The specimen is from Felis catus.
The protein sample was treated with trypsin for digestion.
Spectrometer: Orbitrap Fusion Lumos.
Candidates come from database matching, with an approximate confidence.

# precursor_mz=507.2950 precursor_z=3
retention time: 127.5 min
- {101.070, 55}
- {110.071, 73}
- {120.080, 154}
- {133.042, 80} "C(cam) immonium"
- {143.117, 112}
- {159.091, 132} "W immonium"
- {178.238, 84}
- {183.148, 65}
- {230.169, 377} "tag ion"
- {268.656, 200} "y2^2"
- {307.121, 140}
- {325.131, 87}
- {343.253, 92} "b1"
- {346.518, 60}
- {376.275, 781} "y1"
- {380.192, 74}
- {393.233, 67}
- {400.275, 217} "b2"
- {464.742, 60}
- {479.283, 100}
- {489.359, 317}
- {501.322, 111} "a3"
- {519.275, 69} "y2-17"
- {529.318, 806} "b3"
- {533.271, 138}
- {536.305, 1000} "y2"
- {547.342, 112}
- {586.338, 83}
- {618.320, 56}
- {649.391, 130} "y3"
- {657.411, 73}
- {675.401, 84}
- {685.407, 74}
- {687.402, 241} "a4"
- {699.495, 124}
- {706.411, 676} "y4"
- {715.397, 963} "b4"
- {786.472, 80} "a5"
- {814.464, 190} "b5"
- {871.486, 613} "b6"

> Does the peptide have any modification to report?
Yes. Present: a TMT 6/10/11-plex tag on the N-terminus, carbamidomethylation on C8 and a TMT 6/10/11-plex tag on K9.

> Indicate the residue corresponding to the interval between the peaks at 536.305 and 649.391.
They sit 113.086 apart, and that matches leucine or isoleucine (L/I) (residue mass 113.084).

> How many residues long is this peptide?
A total of 9 residues.

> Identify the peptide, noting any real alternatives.
(+229.16)-LGEWVGLC(+57.02)K(+229.16) (0.99)

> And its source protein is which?
40S ribosomal protein S12 (RPS12, A0ABI7X6L4), residues 90 to 98; the same sequence is also encoded elsewhere (other genes: 1).